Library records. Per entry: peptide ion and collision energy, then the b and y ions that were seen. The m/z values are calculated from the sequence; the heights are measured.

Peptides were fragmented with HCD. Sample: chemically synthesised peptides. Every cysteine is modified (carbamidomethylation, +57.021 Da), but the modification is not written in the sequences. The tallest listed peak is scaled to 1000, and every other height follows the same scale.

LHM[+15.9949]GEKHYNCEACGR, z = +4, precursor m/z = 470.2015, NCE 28
#1 175.119	40 "y1"
#2 196.589	50 "y3^2"
#3 232.108	40 "y4^2"
#4 232.140	180 "y2"
#5 251.150	140 "b2"
#6 376.175	40 "b9^3"
#7 376.644	30 "y6^2"
#8 392.171	790 "y3"
#9 398.186	30 "b3"
#10 425.205	30 "b7^2"
#11 429.518	80 "b10^3"
#12 463.208	1000 "y4"
#13 472.533	150 "b11^3"
#14 475.200	30 "y11^3"
#15 496.212	40 "b12^3"
#16 506.737	40 "b8^2"
#17 543.219	30 "y13^3"
#18 563.759	120 "b9^2"
#19 583.727	10 "y9^2"
#20 584.250	30 "b5"
#21 588.905	130 "y14^3"
#22 592.251	120 "y5"
#23 643.774	130 "b10^2"
#24 708.295	140 "b11^2"
#25 743.814	40 "b12^2"
#26 752.281	50 "y6"

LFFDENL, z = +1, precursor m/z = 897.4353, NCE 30
#1 132.102	70 "y1"
#2 246.145	240 "y2"
#3 261.160	1000 "b2"
#4 375.187	60 "y3"
#5 408.228	130 "b3"
#6 490.214	60 "y4"
#7 523.255	250 "b4"
#8 637.283	60 "y5"
#9 652.298	100 "b5"
#10 766.341	50 "b6"

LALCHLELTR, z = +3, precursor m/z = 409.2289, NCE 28
#1 175.119	60 "y1"
#2 185.128	160 "b2"
#3 276.167	30 "y2"
#4 384.722	350 "y6^2"
#5 389.251	80 "y3"
#6 464.737	550 "y7^2"
#7 518.293	230 "y4"
#8 521.279	620 "y8^2"
#9 556.798	1000 "y9^2"
#10 631.377	260 "y5"
#11 768.436	320 "y6"
#12 928.467	130 "y7"

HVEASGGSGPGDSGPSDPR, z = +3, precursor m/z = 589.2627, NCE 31
#1 175.119	40 "y1"
#2 237.135	90 "b2"
#3 272.172	1000 "y2"
#4 286.145	40 "y5^2"
#5 366.177	30 "b3"
#6 387.199	10 "y3"
#7 437.214	40 "b4"
#8 440.201	20 "b10^2"
#9 474.231	10 "y4"
#10 492.723	40 "y10^2"
#11 521.233	20 "y11^2"
#12 524.246	50 "b5"
#13 569.742	10 "b13^2"
#14 571.283	120 "y5"
#15 581.268	30 "b6"
#16 628.305	150 "y6"
#17 638.289	80 "b7"
#18 715.337	140 "y7"
#19 725.321	70 "b8"
#20 765.327	30 "y17^2"
#21 782.343	220 "b9"
#22 830.364	50 "y8"
#23 887.385	50 "y9"
#24 936.417	40 "b11"
#25 984.438	40 "y10"
#26 1051.444	20 "b12"
#27 1138.476	10 "b13"
#28 1195.497	10 "b14"

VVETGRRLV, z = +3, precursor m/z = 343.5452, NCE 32
#1 118.086	20 "y1"
#2 199.144	30 "b2"
#3 231.170	10 "y2"
#4 300.701	20 "y5^2"
#5 351.224	230 "y6^2"
#6 387.271	40 "y3"
#7 415.746	1000 "y7^2"
#8 456.275	20 "b8^2"
#9 465.280	690 "y8^2"
#10 701.442	20 "y6"

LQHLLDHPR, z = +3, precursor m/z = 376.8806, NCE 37
#1 175.119	600 "y1"
#2 205.119	80 "y3^2"
#3 242.150	40 "b2"
#4 262.632	70 "y4^2"
#5 272.172	990 "y2"
#6 319.174	10 "y5^2"
#7 375.716	10 "y6^2"
#8 379.209	160 "b3"
#9 409.231	1000 "y3"
#10 444.246	20 "y7^2"
#11 524.258	220 "y4"
#12 637.342	400 "y5"
#13 750.426	320 "y6"

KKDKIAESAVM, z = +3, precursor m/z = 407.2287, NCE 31
#1 129.102	120 "b2^2"
#2 150.058	1000 "y1"
#3 249.127	30 "y2"
#4 257.197	30 "b2"
#5 342.724	30 "b6^2"
#6 372.224	40 "b3"
#7 407.245	40 "b7^2"
#8 450.761	70 "b8^2"
#9 486.280	400 "b9^2"
#10 500.319	40 "b4"
#11 535.814	100 "b10^2"
#12 613.403	40 "b5"
#13 684.440	50 "b6"
#14 813.483	60 "b7"
#15 900.515	20 "b8"
#16 971.552	110 "b9"

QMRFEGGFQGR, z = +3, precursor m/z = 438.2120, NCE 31
#1 175.119	170 "y1"
#2 232.140	520 "y2"
#3 254.137	120 "y4^2"
#4 311.159	20 "y6^2"
#5 360.199	1000 "y3"
#6 416.207	30 "b3"
#7 507.267	360 "y4"
#8 527.265	250 "y9^2"
#9 564.289	360 "y5"
#10 569.759	20 "b10^2"
#11 592.785	390 "y10^2"
#12 621.310	590 "y6"
#13 692.318	20 "b5"
#14 749.340	20 "b6"
#15 750.353	90 "y7"
#16 806.361	130 "b7"
#17 897.421	20 "y8"

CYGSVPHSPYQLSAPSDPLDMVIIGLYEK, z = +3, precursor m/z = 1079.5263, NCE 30
#1 147.113	140 "y1"
#2 276.155	140 "y2"
#3 324.101	290 "b2"
#4 381.123	300 "b3"
#5 439.219	470 "y3"
#6 468.155	110 "b4"
#7 552.303	80 "y4"
#8 609.324	1000 "y5"
#9 638.774	410 "b11^2"
#10 722.408	680 "y6"
#11 801.335	140 "b7"
#12 835.492	980 "y7"
#13 845.442	830 "y15^2"
#14 880.961	110 "y16^2"
#15 888.367	440 "b8"
#16 934.561	530 "y8"
#17 1065.601	530 "y9"
#18 1148.483	120 "b10"
#19 1180.628	450 "y10"
#20 1276.542	330 "b11"
#21 1293.712	130 "y11"
#22 1389.626	140 "b12"
#23 1390.765	940 "y12"
#24 1547.695	530 "b14"
#25 1592.824	130 "y14"
#26 1689.877	610 "y15"

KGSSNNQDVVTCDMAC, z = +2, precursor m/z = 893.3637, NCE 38
#1 179.048	1000 "y1"
#2 186.124	20 "b2"
#3 250.086	470 "y2"
#4 273.156	30 "b3"
#5 360.188	20 "b4"
#6 381.126	30 "y3"
#7 416.183	90 "b8^2"
#8 465.717	30 "b9^2"
#9 474.231	60 "b5"
#10 515.252	10 "b10^2"
#11 565.775	40 "b11^2"
#12 588.274	80 "b6"
#13 716.332	100 "b7"
#14 831.359	430 "b8"
#15 930.428	370 "b9"
#16 1029.496	220 "b10"
#17 1130.544	30 "b11"
#18 1405.601	50 "b13"

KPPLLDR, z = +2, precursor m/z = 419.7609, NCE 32
#1 175.119	250 "y1"
#2 226.155	90 "b2"
#3 290.146	20 "y2"
#4 307.187	280 "y5^2"
#5 355.713	750 "y6^2"
#6 403.230	70 "y3"
#7 516.314	110 "y4"
#8 613.367	1000 "y5"
#9 710.420	350 "y6"

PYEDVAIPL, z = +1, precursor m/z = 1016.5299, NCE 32
#1 229.155	70 "y2"
#2 261.123	270 "b2"
#3 342.239	10 "y3"
#4 390.166	410 "b3"
#5 505.193	1000 "b4"
#6 604.261	360 "b5"
#7 675.298	840 "b6"
#8 788.383	80 "b7"
#9 885.435	10 "b8"

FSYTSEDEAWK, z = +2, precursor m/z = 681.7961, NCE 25
#1 147.113	100 "y1"
#2 235.108	470 "b2"
#3 333.192	140 "y2"
#4 398.171	70 "b3"
#5 404.229	90 "y3"
#6 483.214	20 "y8^2"
#7 499.219	120 "b4"
#8 533.272	80 "y4"
#9 564.746	290 "y9^2"
#10 586.251	10 "b5"
#11 608.262	20 "y10^2"
#12 648.299	140 "y5"
#13 777.341	210 "y6"
#14 864.373	910 "y7"
#15 965.421	1000 "y8"
#16 1030.400	20 "b9"
#17 1128.484	820 "y9"
#18 1215.516	370 "y10"

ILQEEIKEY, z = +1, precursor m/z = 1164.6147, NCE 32
#1 227.175	150 "b2"
#2 355.234	410 "b3"
#3 439.219	430 "y3"
#4 484.277	350 "b4"
#5 552.303	190 "y4"
#6 613.319	1000 "b5"
#7 726.403	260 "b6"
#8 810.388	70 "y6"
#9 854.498	60 "b7"
#10 938.447	70 "y7"
#11 983.541	540 "b8"